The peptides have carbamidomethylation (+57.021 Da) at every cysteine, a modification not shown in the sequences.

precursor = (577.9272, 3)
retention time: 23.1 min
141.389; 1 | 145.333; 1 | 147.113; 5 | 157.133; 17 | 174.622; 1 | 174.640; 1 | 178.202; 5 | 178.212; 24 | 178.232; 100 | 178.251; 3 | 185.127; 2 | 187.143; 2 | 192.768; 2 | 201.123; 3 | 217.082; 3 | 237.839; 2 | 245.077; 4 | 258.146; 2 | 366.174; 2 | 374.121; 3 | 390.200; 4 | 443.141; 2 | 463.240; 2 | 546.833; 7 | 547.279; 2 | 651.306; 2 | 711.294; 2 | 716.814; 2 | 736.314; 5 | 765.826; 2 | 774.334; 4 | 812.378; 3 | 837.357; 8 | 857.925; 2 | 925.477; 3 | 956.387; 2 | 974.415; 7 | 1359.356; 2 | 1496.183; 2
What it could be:
1. AIDEESLHTSSGDNEK, probability 90%
Modified residues: none
Monoisotopic mass: 1730.7595 Da
Intensity explained: 24%
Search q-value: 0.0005
Observed mass: 1730.760 Da
Order taken from the database: A1-I2, E4-L7, S10-D13, N14-E15
Annotated peaks:
- 147.113: y1
- 390.200: y3
- 736.314: y7
- 837.357: y8
- 974.415: y9
- 716.814: y13(2+)
- 774.334: y14(2+)
- 185.127: b2
- 258.146: y2-H2O
- 765.826: y14-NH3(2+)
- 157.133: a2
- 374.121: internal DEE

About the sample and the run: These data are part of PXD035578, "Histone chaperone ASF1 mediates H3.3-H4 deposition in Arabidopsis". Sample source (organism): Arabidopsis thaliana. Proteins were subjected to digestion with trypsin. For these spectra the fragmentation method was HCD.